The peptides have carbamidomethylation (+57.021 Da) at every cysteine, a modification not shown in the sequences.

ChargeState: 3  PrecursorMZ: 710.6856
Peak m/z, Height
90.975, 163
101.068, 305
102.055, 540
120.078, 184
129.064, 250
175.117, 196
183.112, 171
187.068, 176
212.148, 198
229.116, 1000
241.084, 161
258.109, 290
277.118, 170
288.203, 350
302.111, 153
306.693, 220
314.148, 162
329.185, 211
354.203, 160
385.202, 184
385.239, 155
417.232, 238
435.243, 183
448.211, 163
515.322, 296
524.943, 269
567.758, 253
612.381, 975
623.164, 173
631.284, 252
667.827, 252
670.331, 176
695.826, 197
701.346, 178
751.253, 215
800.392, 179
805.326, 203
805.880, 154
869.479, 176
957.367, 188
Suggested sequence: VEVVGDAGEFEEQEPNILR
ID confidence: probable, 90%
Other contenders: -
Intensity explained: 45%
Protein's organism: Haloferax mediterranei
Order taken from the database: V1-E2, V3-A7, G8-E12, Q13-E14, N16-I17
Marked peaks:
y1	175.117
y2	288.203
y4	515.322
y5	612.381
y5(2+)	306.693
y7	869.479
y7(2+)	435.243
b2	229.116
b7	670.331
int AGE	258.109
imm E	102.055
imm F	120.078

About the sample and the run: The specimen is from Haloferax mediterranei ATCC 33500. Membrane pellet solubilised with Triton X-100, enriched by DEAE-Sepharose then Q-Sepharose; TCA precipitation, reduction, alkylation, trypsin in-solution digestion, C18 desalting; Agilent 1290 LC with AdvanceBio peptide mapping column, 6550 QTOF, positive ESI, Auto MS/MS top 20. Sample conditions: strain: R-4 (ATCC 33500); material: membrane fraction (detergent micelles); genotype: wild type; treatment: anaerobic with 50 mM nitrate (denitrifying); time: 6 days anaerobic incubation; medium: 20% salt water with 0.5% yeast extract; extract: Triton X-100 solubilised membrane proteins; method: reversed-phase peptide LC, positive ESI QTOF, Auto MS/MS. Cleavage enzyme: trypsin. Fragmentation was carried out by CID.